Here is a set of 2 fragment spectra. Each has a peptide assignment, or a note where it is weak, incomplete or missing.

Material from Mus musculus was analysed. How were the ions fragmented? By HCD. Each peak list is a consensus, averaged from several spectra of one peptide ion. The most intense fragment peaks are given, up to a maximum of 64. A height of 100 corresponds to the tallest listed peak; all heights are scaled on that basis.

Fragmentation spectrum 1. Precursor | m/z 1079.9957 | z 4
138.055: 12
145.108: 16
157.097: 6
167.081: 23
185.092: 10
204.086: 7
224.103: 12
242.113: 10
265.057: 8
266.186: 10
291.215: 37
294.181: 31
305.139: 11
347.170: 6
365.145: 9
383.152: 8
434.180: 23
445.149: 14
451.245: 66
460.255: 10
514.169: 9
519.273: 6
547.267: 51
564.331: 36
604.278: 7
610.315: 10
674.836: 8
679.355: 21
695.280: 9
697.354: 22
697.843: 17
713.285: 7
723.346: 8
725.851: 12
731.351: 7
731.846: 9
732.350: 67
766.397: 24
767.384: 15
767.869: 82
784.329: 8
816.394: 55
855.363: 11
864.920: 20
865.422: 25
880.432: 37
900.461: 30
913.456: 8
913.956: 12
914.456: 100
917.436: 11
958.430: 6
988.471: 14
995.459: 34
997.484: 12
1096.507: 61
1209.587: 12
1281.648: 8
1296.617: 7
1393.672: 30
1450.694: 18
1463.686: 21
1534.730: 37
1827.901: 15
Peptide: (itraq4)-C(cam)ELPSSK(itraq4)EEDAPPVPS(ph)PTSC(cam)TAASGPSLTDNSDIC(cam)K(itraq4)
Reliability: more likely than not, 80%
Also possible: (itraq4)-C(cam)ELPSSK(itraq4)EEDAPPVPSPTS(ph)C(cam)TAASGPSLTDNSDIC(cam)K(itraq4) [less likely, 5%]; (itraq4)-C(cam)ELPSSK(itraq4)EEDAPPVPSPTSC(cam)TAAS(ph)GPSLTDNSDIC(cam)K(itraq4) [less likely, 5%]
The fragments leave the site open.
Organism: Mus musculus
Peak identities for the leading candidate:
y1 291.215
y2 451.245
y3 564.331
y4 679.355
y6 880.432
y7 995.459
y8 1096.507
y9 1209.587
y10 1296.617
y11 1393.672
y12 1450.694
y12(2+) 725.851
b1 305.139
b2 434.180
b3 547.267
b5 731.351
b8(2+) 610.315
b9(2+) 674.836
b10 1463.686
b10(2+) 732.350
b11 1534.730
b11(2+) 767.869
b12(2+) 816.394
b13(2+) 864.920
b14 1827.901
b14(2+) 914.456
b10-18(2+) 723.346
b16-98(2+) 997.484
a3 519.273
internal PS-28 157.097
internal PS-18 167.081
internal PS 185.092
internal SGP-18 224.103
internal SGP 242.113
internal PS(ph) 265.057
internal PPV 294.181
internal EEDA 445.149
tag ion 145.108
b13(2+) iso1 865.422

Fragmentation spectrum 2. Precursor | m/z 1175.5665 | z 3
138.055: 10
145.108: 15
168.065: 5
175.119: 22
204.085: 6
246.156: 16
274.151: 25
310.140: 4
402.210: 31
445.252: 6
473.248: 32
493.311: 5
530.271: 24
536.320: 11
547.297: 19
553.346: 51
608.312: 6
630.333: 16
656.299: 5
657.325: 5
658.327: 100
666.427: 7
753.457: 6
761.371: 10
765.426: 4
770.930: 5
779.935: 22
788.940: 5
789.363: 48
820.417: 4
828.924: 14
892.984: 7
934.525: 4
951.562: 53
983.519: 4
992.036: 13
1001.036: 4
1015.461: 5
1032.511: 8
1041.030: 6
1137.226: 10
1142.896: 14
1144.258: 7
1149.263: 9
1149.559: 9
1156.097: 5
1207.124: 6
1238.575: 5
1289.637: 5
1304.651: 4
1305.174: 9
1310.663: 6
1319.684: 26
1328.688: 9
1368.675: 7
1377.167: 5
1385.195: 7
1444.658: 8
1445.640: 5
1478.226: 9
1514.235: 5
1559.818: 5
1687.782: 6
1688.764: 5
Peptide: (itraq4)-EQAGQMPETAAGEPTPEPPRTSS(ph)PTSLPPLAR
Reliability: more likely than not, 80%
Also possible: (itraq4)-EQAGQMPETAAGEPTPEPPRTS(ph)SPTSLPPLAR [less likely, 10%]; (itraq4)-EQAGQMPETAAGEPTPEPPRT(ph)SSPTSLPPLAR [less likely, 5%]
The fragments leave the site open.
Organism: Mus musculus
Peak identities for the leading candidate:
y1 175.119
y2 246.156
y5 553.346
y6 666.427
y7 753.457
y9 951.562
y14 1559.818
y15(2+) 828.924
y19(2+) 1041.030
y26(2+) 1368.675
b1 274.151
b2 402.210
b3 473.248
b4 530.271
b5 658.327
b6 789.363
b8 1015.461
b13 1444.658
y5-17 536.320
y9-17 934.525
y15-98(2+) 779.935
y15-17(2+) 820.417
y17-98(2+) 892.984
y19-98(2+) 992.036
y19-17(2+) 1032.511
y23-98(2+) 1156.097
y26-98(2+) 1319.684
y27-98(2+) 1385.195
b23-98(2+) 1238.575
a3 445.252
a5 630.333
a6 761.371
p-98(3+) 1142.896
tag ion 145.108
b13 iso1 1445.640